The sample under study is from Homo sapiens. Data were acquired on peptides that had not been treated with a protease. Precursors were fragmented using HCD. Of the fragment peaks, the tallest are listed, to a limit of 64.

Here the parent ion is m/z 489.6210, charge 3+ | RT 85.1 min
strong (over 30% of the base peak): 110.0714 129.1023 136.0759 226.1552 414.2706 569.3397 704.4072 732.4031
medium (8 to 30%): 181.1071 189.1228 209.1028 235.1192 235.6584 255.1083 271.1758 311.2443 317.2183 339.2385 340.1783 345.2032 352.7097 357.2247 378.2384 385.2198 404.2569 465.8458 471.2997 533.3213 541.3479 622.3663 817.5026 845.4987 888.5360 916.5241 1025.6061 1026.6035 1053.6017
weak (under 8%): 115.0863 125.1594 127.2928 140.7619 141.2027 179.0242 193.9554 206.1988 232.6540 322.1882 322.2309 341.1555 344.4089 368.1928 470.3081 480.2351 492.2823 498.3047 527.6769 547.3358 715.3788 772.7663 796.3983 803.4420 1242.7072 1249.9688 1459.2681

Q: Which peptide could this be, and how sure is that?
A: LDRLAYIAHPKLG (99%)

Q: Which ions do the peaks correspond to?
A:
y2: 189.1228
y3: 317.2183
y4: 414.2706
y6: 622.3663
b3: 385.2198
b4: 498.3047
b5: 569.3397
b6: 732.4031
b8: 916.5241
b3-17: 368.1928
b6-17: 715.3788
a3: 357.2247
a4: 470.3081
a5: 541.3479
a6: 704.4072
int. AH-28: 181.1071
int. AH: 209.1028
int. PK: 226.1552
int. HP: 235.1192
int. IAH: 322.1882
int. PKL: 339.2385
immonium H: 110.0714
immonium Y: 136.0759

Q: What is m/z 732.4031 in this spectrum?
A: The peak at m/z 732.4031 is the ion b6, which here means the first 6 residues (LDRLAY), charge 1+.

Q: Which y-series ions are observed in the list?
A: y2, y3, y4 and y6.

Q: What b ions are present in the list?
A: b3, b4, b5, b6 and b8.